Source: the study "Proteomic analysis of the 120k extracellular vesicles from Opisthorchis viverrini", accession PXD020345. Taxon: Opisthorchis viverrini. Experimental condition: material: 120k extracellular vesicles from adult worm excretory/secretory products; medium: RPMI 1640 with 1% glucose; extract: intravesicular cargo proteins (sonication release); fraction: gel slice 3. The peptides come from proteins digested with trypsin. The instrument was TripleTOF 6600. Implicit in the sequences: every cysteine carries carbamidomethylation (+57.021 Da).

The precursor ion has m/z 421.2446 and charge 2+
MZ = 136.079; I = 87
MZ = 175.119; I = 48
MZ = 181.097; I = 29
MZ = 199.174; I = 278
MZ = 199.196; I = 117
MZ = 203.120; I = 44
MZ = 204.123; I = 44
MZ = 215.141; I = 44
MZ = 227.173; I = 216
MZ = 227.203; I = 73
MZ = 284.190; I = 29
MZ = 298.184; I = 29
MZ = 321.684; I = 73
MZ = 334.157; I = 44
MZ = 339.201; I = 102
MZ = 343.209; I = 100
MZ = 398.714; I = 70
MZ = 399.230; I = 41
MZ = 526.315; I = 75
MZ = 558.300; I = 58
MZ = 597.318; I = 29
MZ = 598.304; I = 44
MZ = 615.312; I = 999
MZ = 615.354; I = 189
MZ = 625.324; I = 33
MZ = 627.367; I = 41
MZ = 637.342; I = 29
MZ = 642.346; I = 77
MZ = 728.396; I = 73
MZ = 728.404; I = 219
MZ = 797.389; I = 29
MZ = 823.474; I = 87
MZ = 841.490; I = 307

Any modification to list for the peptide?
No reportable modification.

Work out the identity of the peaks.
y1 at 175.119, y3 at 343.209, y5 at 558.300, y7 at 728.404, b2 at 227.173, precursor at 841.490

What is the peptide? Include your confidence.
LLGSQPAR
Assignment confidence: 99%

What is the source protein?
Trematode PH-like domain-containing protein (T265_14556, A0A074Z9M6), residues 98 to 105.

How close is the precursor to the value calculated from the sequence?
By calculation the m/z is 421.2482, which means an error of -8.4 ppm.